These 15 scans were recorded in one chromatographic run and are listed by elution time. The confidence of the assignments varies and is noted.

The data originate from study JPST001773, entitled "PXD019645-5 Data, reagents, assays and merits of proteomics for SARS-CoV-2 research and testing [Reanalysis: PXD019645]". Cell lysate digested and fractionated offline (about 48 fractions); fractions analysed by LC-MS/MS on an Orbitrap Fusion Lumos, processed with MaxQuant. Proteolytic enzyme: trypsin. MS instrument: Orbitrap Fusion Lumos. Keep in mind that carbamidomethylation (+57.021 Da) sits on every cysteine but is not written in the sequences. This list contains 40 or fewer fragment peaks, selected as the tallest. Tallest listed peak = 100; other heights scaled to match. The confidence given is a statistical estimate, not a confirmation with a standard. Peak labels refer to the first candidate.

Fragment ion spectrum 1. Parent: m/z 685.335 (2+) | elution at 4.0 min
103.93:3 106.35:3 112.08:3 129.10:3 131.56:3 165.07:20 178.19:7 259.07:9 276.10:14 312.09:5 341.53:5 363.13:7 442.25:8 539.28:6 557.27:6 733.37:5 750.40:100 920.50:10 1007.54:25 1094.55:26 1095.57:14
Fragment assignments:
y7: 750.40
y9: 920.50
y10: 1007.54
y11: 1094.55
b2: 276.10
b3: 363.13
y7-NH3: 733.37
y11-NH3++: 539.28
b2-NH3: 259.07
Best hit: M[Oxidation]QSSGIPNGGHIR (90%)
Explained intensity: 71%
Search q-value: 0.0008
Residues whose order the peaks leave open: M1-Q2, G5-I6, P7-R13

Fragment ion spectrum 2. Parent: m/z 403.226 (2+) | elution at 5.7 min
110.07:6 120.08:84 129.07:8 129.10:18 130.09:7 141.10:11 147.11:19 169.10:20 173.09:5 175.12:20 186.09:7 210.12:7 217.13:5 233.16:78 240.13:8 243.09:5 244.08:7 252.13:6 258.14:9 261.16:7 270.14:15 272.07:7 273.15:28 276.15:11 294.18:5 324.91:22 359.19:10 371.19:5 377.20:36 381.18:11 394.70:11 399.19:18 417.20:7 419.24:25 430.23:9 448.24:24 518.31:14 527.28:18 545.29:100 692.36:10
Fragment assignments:
y1: 147.11
y2: 276.15
y3: 377.20
y4: 448.24
y5: 545.29
y5++: 273.15
y6: 692.36
b2: 261.16
y1-H2O: 129.10
y1-NH3: 130.09
y2-H2O: 258.14
y3-H2O: 359.19
y4-H2O: 430.23
y5-H2O: 527.28
a2: 233.16
internal PA-CO: 141.10
internal PA: 169.10
internal AT: 173.09
internal PAT-H2O: 252.13
internal PAT: 270.14
internal PATE: 399.19
imm. F: 120.08
Best hit: IFPATEK (99%)
Explained intensity: 75%
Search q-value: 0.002
Residues whose order the peaks leave open: none

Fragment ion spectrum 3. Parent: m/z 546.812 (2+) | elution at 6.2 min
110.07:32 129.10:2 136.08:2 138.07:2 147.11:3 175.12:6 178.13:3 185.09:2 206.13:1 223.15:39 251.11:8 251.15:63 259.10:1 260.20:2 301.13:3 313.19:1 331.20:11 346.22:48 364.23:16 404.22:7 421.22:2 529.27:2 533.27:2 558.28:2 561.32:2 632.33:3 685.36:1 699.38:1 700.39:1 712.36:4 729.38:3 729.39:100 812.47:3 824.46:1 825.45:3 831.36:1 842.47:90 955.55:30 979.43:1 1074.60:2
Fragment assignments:
y1: 175.12
y3: 404.22
y4: 533.27
y5: 632.33
y6: 729.39
y7: 842.47
y8: 955.55
b2: 251.15
b3: 364.23
y6-NH3: 712.36
y7-H2O: 824.46
y7-NH3: 825.45
b3-H2O: 346.22
a2: 223.15
imm. H: 110.07
Best hit: HLLPVETQR (99%)
Explained intensity: 87%
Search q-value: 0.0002
Residues whose order the peaks leave open: T7-Q8

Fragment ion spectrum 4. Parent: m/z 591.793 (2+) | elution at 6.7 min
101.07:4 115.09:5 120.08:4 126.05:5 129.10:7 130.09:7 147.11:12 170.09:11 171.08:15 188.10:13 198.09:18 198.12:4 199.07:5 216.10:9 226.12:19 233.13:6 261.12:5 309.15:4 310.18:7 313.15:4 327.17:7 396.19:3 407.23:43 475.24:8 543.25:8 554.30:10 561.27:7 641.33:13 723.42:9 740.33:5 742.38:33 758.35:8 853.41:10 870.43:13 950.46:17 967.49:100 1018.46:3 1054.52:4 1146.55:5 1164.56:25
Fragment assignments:
y1: 147.11
y2: 310.18
y3: 407.23
y4: 554.30
y5: 641.33
y6: 742.38
y7: 870.43
y8: 967.49
y9: 1054.52
b2: 216.10
b3: 313.15
y1-H2O: 129.10
y1-NH3: 130.09
y7-NH3: 853.41
y8-NH3: 950.46
y8-H2O++: 475.24
b2-H2O: 198.09
b2-NH3: 199.07
b7-H2O: 758.35
b9-H2O: 1018.46
a1: 101.07
a2: 188.10
internal PQ-CO: 198.12
internal PQ: 226.12
internal PY-CO: 233.13
internal PY: 261.12
internal PQT-H2O: 309.15
internal PQT: 327.17
internal PQTSF: 561.27
imm. F: 120.08
Best hit: QSPQTSFPYK (99%)
Explained intensity: 81%
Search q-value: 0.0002
Residues whose order the peaks leave open: none

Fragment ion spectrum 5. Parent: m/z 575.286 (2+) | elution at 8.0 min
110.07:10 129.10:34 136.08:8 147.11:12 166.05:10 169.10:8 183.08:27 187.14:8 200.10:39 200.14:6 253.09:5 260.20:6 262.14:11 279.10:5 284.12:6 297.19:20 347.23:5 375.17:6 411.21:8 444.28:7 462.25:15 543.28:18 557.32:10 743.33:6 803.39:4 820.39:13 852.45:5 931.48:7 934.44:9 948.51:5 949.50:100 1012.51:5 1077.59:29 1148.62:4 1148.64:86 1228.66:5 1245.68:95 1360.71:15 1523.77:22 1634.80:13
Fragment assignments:
y1: 147.11
y2: 260.20
y8: 1012.51
b2: 253.09
b6: 743.33
y1-H2O: 129.10
y8-CH4SO: 948.51
prec-CH4SO++: 543.28
imm. H: 110.07
imm. Y: 136.08
Best hit: HDDYLVM[Oxidation]LK (90%)
Explained intensity: 15%
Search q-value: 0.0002
Residues whose order the peaks leave open: D3-V6
Probably co-isolated: AQYDPAKPNYISLDK, 3+, precursor 574.96. Ions: b2 200.10, y2 262.14, y4 462.25, y7 852.45, y8 949.50, y9 1077.59, y11 1245.68, y12 1360.71, y13 1523.77

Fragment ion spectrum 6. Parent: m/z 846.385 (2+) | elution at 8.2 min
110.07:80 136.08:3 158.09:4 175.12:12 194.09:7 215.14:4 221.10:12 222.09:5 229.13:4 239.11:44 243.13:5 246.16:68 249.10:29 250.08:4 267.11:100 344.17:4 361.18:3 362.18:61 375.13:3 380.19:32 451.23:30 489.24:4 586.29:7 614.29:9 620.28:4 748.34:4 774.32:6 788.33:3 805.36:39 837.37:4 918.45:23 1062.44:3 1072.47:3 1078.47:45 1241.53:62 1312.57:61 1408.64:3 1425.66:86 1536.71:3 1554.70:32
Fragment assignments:
y1: 175.12
y2: 246.16
y3: 361.18
y4: 489.24
y5: 620.28
y6: 748.34
y7: 805.36
y8: 918.45
y9: 1078.47
y10: 1241.53
y11: 1312.57
y12: 1425.66
y13: 1554.70
b2: 267.11
b3: 380.19
b4: 451.23
b5: 614.29
b6: 774.32
y1-NH3: 158.09
y2-NH3: 229.13
y7-NH3: 788.33
y12-NH3: 1408.64
b2-H2O: 249.10
b3-H2O: 362.18
a2: 239.11
a5: 586.29
prec-H2O++: 837.37
internal EL-CO: 215.14
internal EL: 243.13
internal MQD: 375.13
imm. H: 110.07
imm. Y: 136.08
Best hit: HELAYCLGQMQDAR (99%)
Explained intensity: 96%
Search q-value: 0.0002
Residues whose order the peaks leave open: none

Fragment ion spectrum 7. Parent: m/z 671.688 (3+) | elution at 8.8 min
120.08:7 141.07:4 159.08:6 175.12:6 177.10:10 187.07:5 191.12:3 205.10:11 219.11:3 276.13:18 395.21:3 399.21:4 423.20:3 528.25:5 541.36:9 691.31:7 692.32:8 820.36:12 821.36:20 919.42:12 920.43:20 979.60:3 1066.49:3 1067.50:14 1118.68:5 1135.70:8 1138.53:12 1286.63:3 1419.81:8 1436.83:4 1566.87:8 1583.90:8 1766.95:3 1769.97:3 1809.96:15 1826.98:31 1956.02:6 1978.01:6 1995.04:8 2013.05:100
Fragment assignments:
y1: 175.12
y4: 541.36
y8: 979.60
y9: 1135.70
y12: 1436.83
y13: 1583.90
y15: 1769.97
y16: 1826.98
y17: 1956.02
b2: 187.07
y9-NH3: 1118.68
y12-NH3: 1419.81
y13-NH3: 1566.87
y16-NH3: 1809.96
a2: 159.08
prec: 2013.05
imm. F: 120.08
Best hit: GEGGEFSVDRPIIDRPIR (99%)
Explained intensity: 55%
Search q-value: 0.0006
Residues whose order the peaks leave open: G4-E5, S7-D9, P11-D14, R15-I17

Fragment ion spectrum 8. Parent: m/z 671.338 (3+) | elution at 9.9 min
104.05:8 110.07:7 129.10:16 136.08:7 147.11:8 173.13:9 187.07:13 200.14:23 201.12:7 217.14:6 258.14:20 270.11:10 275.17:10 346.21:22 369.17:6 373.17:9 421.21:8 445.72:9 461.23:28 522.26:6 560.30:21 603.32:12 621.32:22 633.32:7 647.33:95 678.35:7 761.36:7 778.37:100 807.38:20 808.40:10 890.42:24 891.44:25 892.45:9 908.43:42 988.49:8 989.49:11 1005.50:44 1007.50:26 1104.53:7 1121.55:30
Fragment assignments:
y1: 147.11
y2: 275.17
y3: 346.21
y4: 461.23
y5: 560.30
y6: 647.33
y7: 778.37
y9: 1005.50
y11++: 603.32
b2: 258.14
b3: 421.21
b4: 522.26
b5: 621.32
b6: 678.35
b7: 807.38
b8: 908.43
b9: 1007.50
b10: 1121.55
y1-H2O: 129.10
y7-NH3: 761.36
y9-NH3: 988.49
b8-H2O: 890.42
b8-H2O++: 445.72
b9-H2O: 989.49
b10-NH3: 1104.53
internal TV-CO: 173.13
internal GE: 187.07
internal TV: 201.12
internal SVDA: 373.17
imm. M: 104.05
imm. Y: 136.08
Best hit: KEYTVGETVNLMSVDAQK (99%)
Explained intensity: 86%
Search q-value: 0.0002
Residues whose order the peaks leave open: K1-E2

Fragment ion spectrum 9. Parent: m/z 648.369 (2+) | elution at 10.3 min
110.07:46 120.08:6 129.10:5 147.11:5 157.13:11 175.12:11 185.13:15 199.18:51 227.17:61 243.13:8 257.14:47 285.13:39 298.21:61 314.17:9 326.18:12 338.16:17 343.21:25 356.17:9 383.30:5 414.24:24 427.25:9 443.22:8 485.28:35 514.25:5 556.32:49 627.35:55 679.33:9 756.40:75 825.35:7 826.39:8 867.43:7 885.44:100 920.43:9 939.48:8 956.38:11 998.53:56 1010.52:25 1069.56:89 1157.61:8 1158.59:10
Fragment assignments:
y1: 175.12
y3: 343.21
y4: 414.24
y5: 485.28
y6: 556.32
y7: 627.35
y8: 756.40
y9: 885.44
y10: 998.53
y11: 1069.56
b2: 227.17
b3: 298.21
y3-NH3: 326.18
y9-H2O: 867.43
a2: 199.18
internal LA-CO: 157.13
internal LA: 185.13
internal LE: 243.13
internal ALE: 314.17
internal LALE: 427.25
internal ALEE: 443.22
Best hit: LLALEEAAAAPAR (99%)
Explained intensity: 73%
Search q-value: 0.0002
Residues whose order the peaks leave open: P11-A12

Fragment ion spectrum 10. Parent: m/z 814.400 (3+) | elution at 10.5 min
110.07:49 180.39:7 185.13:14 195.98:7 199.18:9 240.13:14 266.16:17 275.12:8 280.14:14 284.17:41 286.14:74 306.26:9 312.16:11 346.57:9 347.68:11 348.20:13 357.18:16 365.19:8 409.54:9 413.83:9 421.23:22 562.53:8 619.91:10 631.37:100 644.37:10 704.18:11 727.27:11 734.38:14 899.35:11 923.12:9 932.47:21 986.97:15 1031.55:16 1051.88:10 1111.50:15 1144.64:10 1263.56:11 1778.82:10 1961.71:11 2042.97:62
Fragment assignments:
y2: 284.17
y3: 421.23
y5: 631.37
y7: 932.47
y8: 1031.55
y9: 1144.64
y18: 2042.97
b3: 286.14
y2-H2O: 266.16
y6-NH3++: 365.19
internal LA: 185.13
internal HH: 275.12
internal PLH: 348.20
imm. H: 110.07
Best hit: GDLLASGSDDQHTIVWDPLHHK (90%)
Explained intensity: 62%
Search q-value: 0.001
Residues whose order the peaks leave open: G1-L3, A5-T13, W16-D17, P18-L19, H21-K22

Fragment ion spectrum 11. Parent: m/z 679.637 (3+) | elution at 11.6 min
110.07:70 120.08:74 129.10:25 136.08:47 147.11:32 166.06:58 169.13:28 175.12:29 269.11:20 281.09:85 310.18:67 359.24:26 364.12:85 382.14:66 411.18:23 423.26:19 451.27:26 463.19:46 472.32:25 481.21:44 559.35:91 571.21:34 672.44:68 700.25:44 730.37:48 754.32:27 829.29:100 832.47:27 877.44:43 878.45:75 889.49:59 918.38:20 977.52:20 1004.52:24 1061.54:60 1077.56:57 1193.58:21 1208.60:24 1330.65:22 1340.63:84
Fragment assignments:
y1: 175.12
y3: 359.24
y4: 472.32
y5: 559.35
y6: 672.44
y7: 832.47
y8: 889.49
y9: 1004.52
y10: 1061.54
y11: 1208.60
b2: 269.11
b4: 411.18
b5: 571.21
b6: 700.25
b7: 829.29
imm. H: 110.07
imm. F: 120.08
Best hit: HMAACEEFGDGCLSLLAR (99%)
Explained intensity: 43%
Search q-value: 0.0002
Residues whose order the peaks leave open: H1-M2, L16-A17

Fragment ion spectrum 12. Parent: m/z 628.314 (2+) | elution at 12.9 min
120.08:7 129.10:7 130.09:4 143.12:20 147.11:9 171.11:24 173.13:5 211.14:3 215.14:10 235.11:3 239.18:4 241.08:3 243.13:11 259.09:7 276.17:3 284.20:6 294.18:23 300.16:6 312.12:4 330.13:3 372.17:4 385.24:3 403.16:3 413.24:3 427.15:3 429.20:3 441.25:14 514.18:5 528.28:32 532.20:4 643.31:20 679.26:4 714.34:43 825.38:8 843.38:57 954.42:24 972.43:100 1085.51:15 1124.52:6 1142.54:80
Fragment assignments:
y1: 147.11
y2: 294.18
y3: 441.25
y4: 528.28
y5: 643.31
y6: 714.34
y7: 843.38
y8: 972.43
y9: 1085.51
y10: 1142.54
b2: 171.11
b3: 284.20
b4: 413.24
y1-H2O: 129.10
y1-NH3: 130.09
y2-H2O: 276.17
y7-H2O: 825.38
y8-H2O: 954.42
y10-H2O: 1124.52
a2: 143.12
a4: 385.24
internal IE-CO: 215.14
internal SF: 235.11
internal EE-H2O: 241.08
internal IE: 243.13
internal EE: 259.09
internal GIE: 300.16
internal IEE: 372.17
internal GIEE: 429.20
imm. F: 120.08
Best hit: IGIEEADSFFK (99%)
Explained intensity: 94%
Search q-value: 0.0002
Residues whose order the peaks leave open: none

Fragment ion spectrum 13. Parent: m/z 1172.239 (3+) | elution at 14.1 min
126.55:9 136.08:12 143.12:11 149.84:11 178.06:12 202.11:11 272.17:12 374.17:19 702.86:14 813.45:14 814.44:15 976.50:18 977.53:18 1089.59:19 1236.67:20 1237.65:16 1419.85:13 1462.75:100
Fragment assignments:
y2: 272.17
y7: 813.45
y8: 976.50
y9: 1089.59
y10: 1236.67
y12: 1462.75
a2: 143.12
imm. Y: 136.08
Best hit: VASTTATALKEEDGQVYCQPEFLYEGLELPR (60%)

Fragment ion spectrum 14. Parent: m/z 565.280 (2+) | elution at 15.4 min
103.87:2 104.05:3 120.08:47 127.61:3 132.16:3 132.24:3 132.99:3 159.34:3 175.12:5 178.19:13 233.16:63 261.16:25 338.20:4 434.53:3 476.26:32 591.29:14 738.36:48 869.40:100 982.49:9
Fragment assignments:
y1: 175.12
y4: 476.26
y5: 591.29
y6: 738.36
y7: 869.40
y8: 982.49
b2: 261.16
a2: 233.16
imm. M: 104.05
imm. F: 120.08
Best hit: FLMFDMGLR (99%)
Explained intensity: 91%
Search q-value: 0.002
Residues whose order the peaks leave open: M6-L8

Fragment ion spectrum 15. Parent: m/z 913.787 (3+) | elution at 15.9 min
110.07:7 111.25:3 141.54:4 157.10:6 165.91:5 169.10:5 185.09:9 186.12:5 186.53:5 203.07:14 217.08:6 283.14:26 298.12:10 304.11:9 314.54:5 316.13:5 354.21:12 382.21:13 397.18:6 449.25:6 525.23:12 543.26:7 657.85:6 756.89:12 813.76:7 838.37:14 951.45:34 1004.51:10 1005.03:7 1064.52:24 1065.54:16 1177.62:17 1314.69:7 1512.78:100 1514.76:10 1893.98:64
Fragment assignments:
y6: 838.37
y7: 951.45
y9: 1177.62
y10: 1314.69
y10++: 657.85
y12: 1512.78
y12++: 756.89
y16: 1893.98
y17++: 1004.51
b2: 203.07
b3: 304.11
internal PS-CO: 157.10
internal PA: 169.10
internal PS: 185.09
internal DT: 217.08
internal NPA: 283.14
internal PSM-H2O: 298.12
internal PSM: 316.13
internal PANV: 382.21
internal PTHL: 449.25
internal PSMLN: 543.26
imm. H: 110.07
Best hit: SDTPSMLNPANVPTHLLLMCCVLR (90%)
Explained intensity: 76%
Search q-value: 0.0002
Residues whose order the peaks leave open: S1-D2, P4-L7, P9-V12, P13-T14, M19-R24